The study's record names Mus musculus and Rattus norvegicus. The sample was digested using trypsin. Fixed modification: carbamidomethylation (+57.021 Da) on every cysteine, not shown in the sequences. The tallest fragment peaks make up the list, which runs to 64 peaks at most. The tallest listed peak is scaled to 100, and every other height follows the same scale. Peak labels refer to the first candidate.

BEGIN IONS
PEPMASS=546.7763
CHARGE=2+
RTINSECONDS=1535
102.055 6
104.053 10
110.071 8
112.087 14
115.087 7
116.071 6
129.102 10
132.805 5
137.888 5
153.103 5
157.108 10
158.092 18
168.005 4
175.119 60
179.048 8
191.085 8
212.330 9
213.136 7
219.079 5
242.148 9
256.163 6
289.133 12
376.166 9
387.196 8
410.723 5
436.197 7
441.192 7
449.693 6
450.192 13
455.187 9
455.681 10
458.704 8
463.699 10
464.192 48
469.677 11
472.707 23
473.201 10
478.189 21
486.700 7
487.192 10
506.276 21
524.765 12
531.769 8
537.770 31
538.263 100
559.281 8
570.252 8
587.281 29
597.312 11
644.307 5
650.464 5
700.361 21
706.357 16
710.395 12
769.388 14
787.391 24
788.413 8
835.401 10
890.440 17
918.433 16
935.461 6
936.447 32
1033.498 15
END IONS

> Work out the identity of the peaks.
[(102.055, "imm. E"), (104.053, "imm. M"), (112.087, "imm. R-NH3"), (157.108, "y_1-H2O"), (158.092, "y_1-NH3"), (175.119, "y_1"), (191.085, "SM-CO internal"), (219.079, "SM internal"), (289.133, "y_2-NH3"), (376.166, "y_3-NH3"), (387.196, "b_3"), (506.276, "y_4"), (537.770, "precursor-H2O++"), (538.263, "precursor-NH3++"), (559.281, "a_5"), (570.252, "b_5-NH3"), (587.281, "b_5"), (700.361, "b_6"), (706.357, "y_6"), (769.388, "b_7-H2O"), (787.391, "b_7"), (835.401, "y_7"), (890.440, "a_8"), (918.433, "b_8"), (936.447, "y_8")]

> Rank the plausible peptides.
RTEAELSMR (prob. 99%)

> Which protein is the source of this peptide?
SRC kinase signaling inhibitor 1 (Srcin1, Q9QXY2, Rattus norvegicus), residues 722 to 730 (shared; other genes: 1).

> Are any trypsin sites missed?
Total missed: 1 (after R1).

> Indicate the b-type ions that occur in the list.
b3, b5, b6, b7 and b8.